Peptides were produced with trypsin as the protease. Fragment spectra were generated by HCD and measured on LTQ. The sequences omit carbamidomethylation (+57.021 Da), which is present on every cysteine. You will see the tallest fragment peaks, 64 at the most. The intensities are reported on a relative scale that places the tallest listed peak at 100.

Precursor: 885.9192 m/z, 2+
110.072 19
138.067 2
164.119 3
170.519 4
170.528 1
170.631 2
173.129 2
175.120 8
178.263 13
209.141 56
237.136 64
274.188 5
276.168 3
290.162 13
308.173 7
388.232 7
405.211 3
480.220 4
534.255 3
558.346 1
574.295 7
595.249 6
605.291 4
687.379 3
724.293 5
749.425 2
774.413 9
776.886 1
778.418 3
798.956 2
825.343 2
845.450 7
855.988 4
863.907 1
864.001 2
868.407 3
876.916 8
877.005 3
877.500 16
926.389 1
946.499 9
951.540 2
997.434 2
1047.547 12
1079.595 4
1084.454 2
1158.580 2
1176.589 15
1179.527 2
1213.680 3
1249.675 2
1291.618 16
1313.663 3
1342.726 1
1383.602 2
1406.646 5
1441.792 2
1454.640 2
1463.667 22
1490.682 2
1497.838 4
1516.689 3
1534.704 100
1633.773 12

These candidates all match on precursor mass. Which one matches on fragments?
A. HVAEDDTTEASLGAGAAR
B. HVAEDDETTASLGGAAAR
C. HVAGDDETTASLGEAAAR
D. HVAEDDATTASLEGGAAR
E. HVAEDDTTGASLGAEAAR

C
Matching the b and y ions to the spectrum gives 7 for A, 9 for B, 25 for C, 7 for D and 14 for E.

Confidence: very strong
What each peak is: 110.072 = immonium H, 175.120 = y1, 209.141 = a2, 237.136 = b2, 290.162 = b3-H2O, 308.173 = b3, 388.232 = y4, 480.220 = b5, 574.295 = y6, 595.249 = b6, 687.379 = y7, 724.293 = b7, 774.413 = y8, 825.343 = b8, 845.450 = y9, 876.916 = precursor-H2O++, 926.389 = b9, 946.499 = y10, 997.434 = b10, 1047.547 = y11, 1084.454 = b11, 1158.580 = y12-H2O, 1176.589 = y12, 1179.527 = b12-H2O, 1291.618 = y13, 1383.602 = b14, 1406.646 = y14, 1454.640 = b15, 1463.667 = y15, 1516.689 = y16-H2O, 1534.704 = y16, 1633.773 = y17